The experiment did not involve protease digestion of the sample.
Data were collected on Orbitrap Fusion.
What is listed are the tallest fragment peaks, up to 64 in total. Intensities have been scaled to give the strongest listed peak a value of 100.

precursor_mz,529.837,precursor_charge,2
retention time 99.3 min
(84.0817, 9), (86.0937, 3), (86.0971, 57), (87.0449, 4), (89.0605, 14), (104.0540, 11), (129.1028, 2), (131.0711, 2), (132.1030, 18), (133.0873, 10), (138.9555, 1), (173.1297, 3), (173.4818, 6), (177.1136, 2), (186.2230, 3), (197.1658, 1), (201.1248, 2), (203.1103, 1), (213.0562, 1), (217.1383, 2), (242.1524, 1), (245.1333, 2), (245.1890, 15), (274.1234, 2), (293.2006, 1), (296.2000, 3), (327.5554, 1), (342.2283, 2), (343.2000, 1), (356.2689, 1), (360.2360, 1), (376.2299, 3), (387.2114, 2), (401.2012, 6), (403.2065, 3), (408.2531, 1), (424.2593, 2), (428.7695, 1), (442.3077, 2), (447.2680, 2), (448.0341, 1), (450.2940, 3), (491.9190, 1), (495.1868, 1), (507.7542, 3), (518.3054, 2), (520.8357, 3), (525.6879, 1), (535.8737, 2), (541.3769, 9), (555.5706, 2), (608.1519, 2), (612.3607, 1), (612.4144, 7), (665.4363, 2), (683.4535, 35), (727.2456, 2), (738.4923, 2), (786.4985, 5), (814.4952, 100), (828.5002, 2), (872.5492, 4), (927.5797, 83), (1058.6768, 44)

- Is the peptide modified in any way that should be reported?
  None.

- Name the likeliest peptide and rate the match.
  KLSLVAAMLL
Confidence: very high

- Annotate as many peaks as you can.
  84.0817 = immonium K-NH3 | 86.0971 = immonium L/I | 104.0540 = immonium M | 132.1030 = y1 | 173.1297 = internal LS-CO | 201.1248 = internal LS | 217.1383 = internal ML-CO | 242.1524 = internal VAA | 245.1333 = internal ML | 245.1890 = y2 | 274.1234 = internal AAM | 342.2283 = b7++ | 376.2299 = y3 | 387.2114 = internal AAML | 442.3077 = b4 | 447.2680 = y4 | 518.3054 = y5 | 520.8357 = prec-H2O++ | 541.3769 = b5 | 612.4144 = b6 | 665.4363 = b7-H2O | 683.4535 = b7 | 786.4985 = a8 | 814.4952 = b8 | 927.5797 = b9 | 1058.6768 = prec